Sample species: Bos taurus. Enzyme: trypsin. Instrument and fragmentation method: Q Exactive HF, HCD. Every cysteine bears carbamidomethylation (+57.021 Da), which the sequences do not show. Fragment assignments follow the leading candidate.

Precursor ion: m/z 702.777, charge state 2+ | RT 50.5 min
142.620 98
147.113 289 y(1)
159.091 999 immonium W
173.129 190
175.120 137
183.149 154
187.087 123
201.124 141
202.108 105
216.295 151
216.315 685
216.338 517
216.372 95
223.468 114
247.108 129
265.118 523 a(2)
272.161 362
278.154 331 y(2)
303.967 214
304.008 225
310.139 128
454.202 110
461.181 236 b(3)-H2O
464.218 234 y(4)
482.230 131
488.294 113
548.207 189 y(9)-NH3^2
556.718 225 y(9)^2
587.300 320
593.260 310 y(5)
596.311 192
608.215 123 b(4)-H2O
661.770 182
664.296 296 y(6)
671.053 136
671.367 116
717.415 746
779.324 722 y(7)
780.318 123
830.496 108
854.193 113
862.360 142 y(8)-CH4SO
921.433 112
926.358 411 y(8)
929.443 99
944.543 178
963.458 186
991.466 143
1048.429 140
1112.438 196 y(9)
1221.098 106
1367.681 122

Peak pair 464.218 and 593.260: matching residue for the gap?
The match is glutamate (E): gap 129.042, residue mass 129.043.

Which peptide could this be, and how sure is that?
  EYWM[+15.9949]DAEGEMK	0.99

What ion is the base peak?
The ion observed at m/z 159.091 is immonium W. It represents the immonium ion of tryptophan.

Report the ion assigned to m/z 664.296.
m/z 664.296 is y(6): the last 6 residues (AEGEMK), charge 1+.

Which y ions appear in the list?
y1, y2, y4, y5, y6, y7, y8 and y9.

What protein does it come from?
Activated RNA polymerase II transcriptional coactivator p15 (SUB1, A0A3Q1MMQ9), residues 127 to 137.